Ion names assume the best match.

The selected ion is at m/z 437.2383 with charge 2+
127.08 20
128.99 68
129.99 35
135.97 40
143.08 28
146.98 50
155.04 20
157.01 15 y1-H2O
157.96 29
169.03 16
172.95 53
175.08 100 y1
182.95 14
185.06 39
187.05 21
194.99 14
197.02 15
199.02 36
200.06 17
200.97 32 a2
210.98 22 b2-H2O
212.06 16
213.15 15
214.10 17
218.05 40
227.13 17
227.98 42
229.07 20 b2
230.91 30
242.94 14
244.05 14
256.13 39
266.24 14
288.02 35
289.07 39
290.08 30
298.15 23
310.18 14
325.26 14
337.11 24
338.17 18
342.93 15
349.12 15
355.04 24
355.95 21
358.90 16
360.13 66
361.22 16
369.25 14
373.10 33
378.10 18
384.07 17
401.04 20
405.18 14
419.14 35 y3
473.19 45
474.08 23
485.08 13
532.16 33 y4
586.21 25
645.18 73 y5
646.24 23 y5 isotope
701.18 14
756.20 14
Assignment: LDLLEDR
Probability: 0.75
Alternatives: DLEDLLR, probability 0.15
The fragments do not clearly separate these candidates.
Measured neutral mass: 872.462 Da

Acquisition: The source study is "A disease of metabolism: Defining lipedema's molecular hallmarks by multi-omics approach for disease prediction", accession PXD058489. Taxonomy: Homo sapiens. Experimental condition: run type: fraction series; material: subcutaneous adipose tissue; fraction: gel slice 1. Proteins were subjected to digestion with trypsin. The instrument in this experiment was Orbitrap Fusion Lumos. The fragment scans are low resolution (about ±0.5 m/z).